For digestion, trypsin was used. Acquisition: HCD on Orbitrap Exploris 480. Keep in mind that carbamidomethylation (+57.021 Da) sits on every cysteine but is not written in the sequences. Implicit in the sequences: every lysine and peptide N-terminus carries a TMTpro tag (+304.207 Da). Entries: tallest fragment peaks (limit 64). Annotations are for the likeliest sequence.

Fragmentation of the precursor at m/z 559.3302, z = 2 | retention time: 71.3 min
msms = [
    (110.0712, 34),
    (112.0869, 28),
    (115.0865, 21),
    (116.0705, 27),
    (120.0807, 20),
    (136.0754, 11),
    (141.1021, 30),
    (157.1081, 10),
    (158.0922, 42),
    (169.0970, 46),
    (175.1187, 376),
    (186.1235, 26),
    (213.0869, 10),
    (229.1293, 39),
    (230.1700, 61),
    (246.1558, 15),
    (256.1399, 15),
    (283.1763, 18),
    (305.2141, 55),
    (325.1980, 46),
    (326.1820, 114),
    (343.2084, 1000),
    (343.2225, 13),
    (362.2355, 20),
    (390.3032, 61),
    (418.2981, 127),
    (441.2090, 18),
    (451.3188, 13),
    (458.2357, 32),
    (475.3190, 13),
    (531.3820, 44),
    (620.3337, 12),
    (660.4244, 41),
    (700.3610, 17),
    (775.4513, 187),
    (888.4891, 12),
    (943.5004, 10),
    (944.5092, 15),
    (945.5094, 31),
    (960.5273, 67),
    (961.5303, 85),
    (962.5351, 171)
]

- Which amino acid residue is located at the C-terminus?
  R = arginine.

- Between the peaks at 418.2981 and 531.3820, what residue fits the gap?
  The gap amounts to 113.0839; the matching residue is leucine or isoleucine (L/I) at residue mass 113.0841.

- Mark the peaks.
  y1 +R 175.1187
y2 +A 246.1558
y3 +P 343.2084
y4 +D 458.2357
y6 +IE 700.3610
b1 +I 418.2981
b2 +I 531.3820
b3 +E 660.4244
b4 +D 775.4513
y1-H2O 157.1081
y1-NH3 158.0922
y2-NH3 229.1293
y3-H2O 325.1980
y3-NH3 326.1820
y4-NH3 441.2090
a1 390.3032
int. PA-CO 141.1021
int. PA 169.0970
int. DP 213.0869
imm R-NH3 112.0869
tag ion 305.2141

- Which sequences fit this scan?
  IIEDPAR - firm, 99%

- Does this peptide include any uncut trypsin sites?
  Missed sites: 0.

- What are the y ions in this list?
  y1, y2, y3, y4 and y6.